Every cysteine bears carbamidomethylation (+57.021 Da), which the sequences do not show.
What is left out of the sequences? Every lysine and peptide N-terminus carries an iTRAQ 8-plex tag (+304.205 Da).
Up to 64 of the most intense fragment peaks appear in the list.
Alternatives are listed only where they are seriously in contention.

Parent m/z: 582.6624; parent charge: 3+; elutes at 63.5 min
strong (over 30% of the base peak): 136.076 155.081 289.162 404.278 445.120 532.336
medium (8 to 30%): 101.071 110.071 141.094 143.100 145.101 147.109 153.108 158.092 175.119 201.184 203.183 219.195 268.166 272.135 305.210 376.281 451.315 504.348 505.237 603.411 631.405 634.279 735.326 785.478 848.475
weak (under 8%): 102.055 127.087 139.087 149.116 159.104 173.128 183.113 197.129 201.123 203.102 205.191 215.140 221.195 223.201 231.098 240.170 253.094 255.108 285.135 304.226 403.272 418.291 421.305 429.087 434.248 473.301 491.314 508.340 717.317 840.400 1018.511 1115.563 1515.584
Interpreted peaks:
ion	m/z
b(1)+	404.278
b(2)+	532.336
y(2)+	289.162
internal PG	155.081
b(3)+	631.405
y(1)+	175.119
y(6)+	735.326
internal PGL	268.166
intact tag	305.210
y(2)-NH3+	272.135
b(5)+	785.478
imm. Q	101.071
a(1)+	376.281
y(4)+	505.237
a(2)+	504.348
y(5)+	634.279
a(3)+	603.411
y(1)-NH3+	158.092
internal PG-CO	127.087
y(9)+	1018.511
internal TE-CO	203.102
internal VP	197.129
imm. E	102.055
y(10)+	1115.563
internal TE	231.098
y(6)-H2O+	717.317
internal LT	215.140
Rank 1: VQVPGLLTETDNR
Probability: 0.99
Next best: nothing close
PTMs: only the fixed ones
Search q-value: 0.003
Protein: Bromodomain adjacent to zinc finger domain, 2A (Baz2a, A0ABK0LBX1)
Location: 692-704
Precursor neutral mass: 1744.965 Da

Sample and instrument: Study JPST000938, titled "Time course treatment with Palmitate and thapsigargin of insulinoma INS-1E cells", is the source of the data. The sample derives from Rattus rattus. Experimental condition: material: INS-1E insulinoma cells; strain: INS-1E. Digest: trypsin. Mass spectrometer: LTQ Orbitrap Velos. Fragmentation method: HCD.